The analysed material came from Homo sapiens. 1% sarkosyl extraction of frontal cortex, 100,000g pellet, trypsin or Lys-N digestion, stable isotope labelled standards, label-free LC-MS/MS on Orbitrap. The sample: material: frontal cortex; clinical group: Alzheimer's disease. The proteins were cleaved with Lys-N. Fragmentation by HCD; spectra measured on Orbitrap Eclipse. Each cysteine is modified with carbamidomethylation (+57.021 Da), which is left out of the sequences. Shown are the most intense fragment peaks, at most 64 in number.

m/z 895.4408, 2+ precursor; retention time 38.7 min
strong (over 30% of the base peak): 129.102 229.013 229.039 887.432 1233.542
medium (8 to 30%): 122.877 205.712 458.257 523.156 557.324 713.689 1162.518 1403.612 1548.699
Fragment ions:
ion	m/z
y(1)-H2O	129.102
b(4)	458.257
b(5)	557.324
y(10)	1233.542
Leading candidate: KLTDVAEECQNNQLK
Posterior probability: 90%
Other contenders: none found
Modified residues: only the fixed ones | Monoisotopic mass: 1788.8676 Da | Mass error: -0.3 ppm | Explained intensity: 41% | From protein: 1-phosphatidylinositol 4,5-bisphosphate phosphodiesterase beta-1 (PLCB1, Q9NQ66) | Position in protein: 1041-1055 | Protein's organism: Homo sapiens | Measured neutral mass: 1788.867 Da